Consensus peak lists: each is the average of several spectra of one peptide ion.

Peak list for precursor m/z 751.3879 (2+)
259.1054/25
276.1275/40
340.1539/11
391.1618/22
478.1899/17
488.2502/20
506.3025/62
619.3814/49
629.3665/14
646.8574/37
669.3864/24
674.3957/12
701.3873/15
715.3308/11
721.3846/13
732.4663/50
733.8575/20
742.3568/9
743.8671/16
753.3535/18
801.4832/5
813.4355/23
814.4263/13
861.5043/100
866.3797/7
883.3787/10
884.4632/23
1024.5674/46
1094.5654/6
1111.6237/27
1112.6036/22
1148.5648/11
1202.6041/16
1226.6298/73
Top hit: FQDSYEIIALFR
P(correct): 99%
Chemical formula: C71H104N16O20
Intensity explained: 62%
Peak identities:
- 259.1054: b2-NH3
- 276.1275: b2
- 391.1618: b3
- 478.1899: b4
- 506.3025: y4
- 619.3814: y5
- 732.4663: y6
- 742.3568: prec-H2O++
- 861.5043: y7
- 883.3787: b7
- 1024.5674: y8
- 1094.5654: y9-NH3
- 1111.6237: y9
- 1226.6298: y10

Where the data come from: The sample under study is from Zea mays. Method used for fragmentation: CID.